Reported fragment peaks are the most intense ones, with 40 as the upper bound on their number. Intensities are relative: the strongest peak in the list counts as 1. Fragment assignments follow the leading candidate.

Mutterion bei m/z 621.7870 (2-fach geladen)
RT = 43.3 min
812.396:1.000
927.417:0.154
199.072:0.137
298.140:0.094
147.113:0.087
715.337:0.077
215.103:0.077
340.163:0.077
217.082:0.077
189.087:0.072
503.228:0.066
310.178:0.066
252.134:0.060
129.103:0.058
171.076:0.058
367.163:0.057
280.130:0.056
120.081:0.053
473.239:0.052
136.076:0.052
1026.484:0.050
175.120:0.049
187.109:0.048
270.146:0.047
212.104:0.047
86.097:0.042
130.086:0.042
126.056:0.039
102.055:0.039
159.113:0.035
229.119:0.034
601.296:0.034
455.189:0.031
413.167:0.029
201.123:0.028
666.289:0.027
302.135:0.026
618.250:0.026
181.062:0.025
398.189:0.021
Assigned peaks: 102.055: a1; 129.103: y1-H2O; 130.086: y1-NH3; 136.076: Y immonium; 147.113: y1; 159.113: internal SV-CO; 187.109: internal SV; 189.087: a2; 199.072: b2-H2O; 212.104: internal PN; 215.103: internal VD; 217.082: b2; 298.140: b3-H2O; 302.135: internal SVD; 310.178: y2; 340.163: internal PNQ; 398.189: y6-NH3^2; 413.167: b4-H2O; 455.189: internal QYY; 473.239: y3; 503.228: internal PNQY; 601.296: y4; 666.289: internal PNQYY; 715.337: y5; 812.396: y6; 927.417: y7; 1026.484: y8
Putative peptide: ESVDPNQYYK 99%
PTMs: none
Elemental formula: C55H79N13O20
Backbone bonds with an ion: 8 of 9
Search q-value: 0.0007
Precursor neutral mass: 1241.559 Da

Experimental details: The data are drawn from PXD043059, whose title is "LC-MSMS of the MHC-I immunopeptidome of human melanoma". The biological source of the sample is Homo sapiens. Recorded for this sample: extract: MHC class I immunoprecipitated peptides. The peptides went into the measurement without being digested by a protease. Mass spectrometer used: orbitrap.